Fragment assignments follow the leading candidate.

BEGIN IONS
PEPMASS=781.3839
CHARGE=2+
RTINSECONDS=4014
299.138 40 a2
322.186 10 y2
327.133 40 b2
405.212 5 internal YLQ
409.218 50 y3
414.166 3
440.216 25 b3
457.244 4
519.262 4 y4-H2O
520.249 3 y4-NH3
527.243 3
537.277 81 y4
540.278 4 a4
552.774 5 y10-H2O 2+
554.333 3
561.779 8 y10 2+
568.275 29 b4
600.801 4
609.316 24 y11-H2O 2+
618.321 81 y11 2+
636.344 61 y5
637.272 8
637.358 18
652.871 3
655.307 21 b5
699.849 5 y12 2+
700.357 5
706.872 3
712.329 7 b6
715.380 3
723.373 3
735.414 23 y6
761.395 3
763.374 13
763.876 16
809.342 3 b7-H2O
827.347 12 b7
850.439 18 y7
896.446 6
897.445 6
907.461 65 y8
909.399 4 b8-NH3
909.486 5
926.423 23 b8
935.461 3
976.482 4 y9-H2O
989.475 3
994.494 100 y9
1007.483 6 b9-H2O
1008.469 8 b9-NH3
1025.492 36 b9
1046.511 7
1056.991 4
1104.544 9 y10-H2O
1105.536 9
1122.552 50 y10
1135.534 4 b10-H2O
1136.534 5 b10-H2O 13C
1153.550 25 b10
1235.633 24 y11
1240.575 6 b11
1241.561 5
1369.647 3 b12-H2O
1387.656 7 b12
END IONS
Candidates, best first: {"YYLQSGDVVQSFR": "99%"}
PTMs: none | Calculated mass: 1560.7573 Da | Explained intensity: 87% | Backbone bonds with an ion: 12 of 12 | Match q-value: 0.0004 | Precursor neutral mass: 1560.753 Da | Order not fixed by the main ion series: none

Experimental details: The protein sample was treated with trypsin for digestion. Acquired on LTQ Orbitrap Velos with CID.